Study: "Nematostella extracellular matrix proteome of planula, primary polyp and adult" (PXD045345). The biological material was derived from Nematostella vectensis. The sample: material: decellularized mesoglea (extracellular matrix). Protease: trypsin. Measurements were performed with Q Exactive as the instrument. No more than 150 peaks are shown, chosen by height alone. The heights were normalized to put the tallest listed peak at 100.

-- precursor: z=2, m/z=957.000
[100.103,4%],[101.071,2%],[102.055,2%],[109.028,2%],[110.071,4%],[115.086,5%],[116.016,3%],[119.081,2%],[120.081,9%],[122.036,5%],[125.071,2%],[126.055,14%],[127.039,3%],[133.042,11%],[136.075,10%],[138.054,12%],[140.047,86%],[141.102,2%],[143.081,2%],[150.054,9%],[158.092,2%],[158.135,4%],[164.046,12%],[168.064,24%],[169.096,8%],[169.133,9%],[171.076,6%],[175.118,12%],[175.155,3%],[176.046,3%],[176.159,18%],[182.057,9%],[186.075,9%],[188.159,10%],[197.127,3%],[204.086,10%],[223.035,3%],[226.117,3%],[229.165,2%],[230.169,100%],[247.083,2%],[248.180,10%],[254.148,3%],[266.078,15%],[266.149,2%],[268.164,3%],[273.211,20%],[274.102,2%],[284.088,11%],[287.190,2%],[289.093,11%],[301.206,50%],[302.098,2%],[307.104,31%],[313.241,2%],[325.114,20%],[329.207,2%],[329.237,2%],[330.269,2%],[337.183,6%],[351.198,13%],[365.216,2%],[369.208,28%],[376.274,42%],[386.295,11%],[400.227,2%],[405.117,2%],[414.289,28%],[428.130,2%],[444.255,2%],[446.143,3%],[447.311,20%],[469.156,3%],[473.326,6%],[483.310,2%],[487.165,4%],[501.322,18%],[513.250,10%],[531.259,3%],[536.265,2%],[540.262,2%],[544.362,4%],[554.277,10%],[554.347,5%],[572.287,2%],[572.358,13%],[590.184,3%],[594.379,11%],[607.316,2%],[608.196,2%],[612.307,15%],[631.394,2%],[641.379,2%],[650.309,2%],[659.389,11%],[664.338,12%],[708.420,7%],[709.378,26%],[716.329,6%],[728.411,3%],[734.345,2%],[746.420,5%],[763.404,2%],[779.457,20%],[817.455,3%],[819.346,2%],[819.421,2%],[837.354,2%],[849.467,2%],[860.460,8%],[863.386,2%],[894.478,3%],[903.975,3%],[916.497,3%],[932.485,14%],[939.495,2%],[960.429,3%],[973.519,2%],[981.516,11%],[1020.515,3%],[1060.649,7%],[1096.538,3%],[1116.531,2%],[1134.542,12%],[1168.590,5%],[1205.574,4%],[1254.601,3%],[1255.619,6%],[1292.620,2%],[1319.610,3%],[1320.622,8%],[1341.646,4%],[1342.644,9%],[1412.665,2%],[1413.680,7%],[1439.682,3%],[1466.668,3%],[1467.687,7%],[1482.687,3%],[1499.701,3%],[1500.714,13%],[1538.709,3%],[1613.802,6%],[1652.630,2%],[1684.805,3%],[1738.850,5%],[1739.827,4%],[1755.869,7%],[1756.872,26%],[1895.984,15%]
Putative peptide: [+229.1629]-AISASSADSDANFAK[+229.1629]
Confidence in the match: 0.99
Runners-up: none in contention
Modified residues: a TMT 6/10/11-plex tag on the N-terminus and a TMT 6/10/11-plex tag on K15
Elemental formula: C76[13C]8H135N19[15N]2O29
Intensity explained: 37%
Source protein: VWFA domain-containing protein (NEMVEDRAFT_v1g207953, A7S7E3)
Termini: one end was not made by the enzyme
Fragment matches:
  120.08 imm(F)
  230.17 cleaved tag
  273.21 a1
  274.10 int SAD
  301.21 b1
  376.27 y1
  386.30 a2
  414.29 b2
  447.31 y2
  473.33 a3
  483.31 b3-H2O
  501.32 b3
  540.26 y8-NH3²⁺
  544.36 a4
  554.35 b4-H2O
  572.36 b4
  594.38 y3
  631.39 a5
  641.38 b5-H2O
  659.39 b5
  708.42 y4
  728.41 b6-H2O
  746.42 b6
  779.46 y5
  817.46 b7
  894.48 y6
  932.49 b8
  981.52 y7
  1096.54 y8
  1116.53 b10-H2O
  1134.54 b10
  1205.57 b11
  1254.60 y10
  1319.61 b12
  1341.65 y11
  1412.67 y12
  1482.69 y13-NH3
  1499.70 y13